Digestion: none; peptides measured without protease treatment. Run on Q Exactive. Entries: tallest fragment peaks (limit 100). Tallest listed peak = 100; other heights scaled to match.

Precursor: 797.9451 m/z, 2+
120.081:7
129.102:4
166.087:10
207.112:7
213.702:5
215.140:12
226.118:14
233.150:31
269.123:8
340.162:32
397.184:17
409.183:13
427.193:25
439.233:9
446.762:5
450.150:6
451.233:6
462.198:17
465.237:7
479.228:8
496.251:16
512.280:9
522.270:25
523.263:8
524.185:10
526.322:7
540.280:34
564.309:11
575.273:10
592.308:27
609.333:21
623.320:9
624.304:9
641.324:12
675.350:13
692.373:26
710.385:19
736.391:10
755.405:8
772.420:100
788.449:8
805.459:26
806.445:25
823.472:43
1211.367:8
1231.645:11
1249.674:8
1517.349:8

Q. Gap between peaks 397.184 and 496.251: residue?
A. They sit 99.067 apart, and that matches valine (V) (residue mass 99.068).

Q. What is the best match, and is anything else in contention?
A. {"GPNQVITLPQNSITL": "99%"}

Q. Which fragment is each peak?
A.
233.150 → y2
772.420 → y7
269.123 → b3
397.184 → b4
496.251 → b5
609.333 → b6
710.385 → b7
823.472 → b8
215.140 → y2-H2O
479.228 → b5-NH3
592.308 → b6-NH3
692.373 → b7-H2O
805.459 → b8-H2O
806.445 → b8-NH3
1231.645 → b12-H2O
226.118 → int(PQ)
340.162 → int(PNQ)
427.193 → int(PQNS)
439.233 → int(PNQV)
540.280 → int(PQNSI)
641.324 → int(PQNSIT)

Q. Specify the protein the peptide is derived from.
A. Dyslexia-associated protein KIAA0319-like protein (KIAA0319L, Q8IZA0), residues 508 to 522.

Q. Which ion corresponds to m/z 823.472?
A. The ion observed at m/z 823.472 is b8. It represents the first 8 residues (GPNQVITL), charge 1+.

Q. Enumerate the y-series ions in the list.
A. y2 and y7.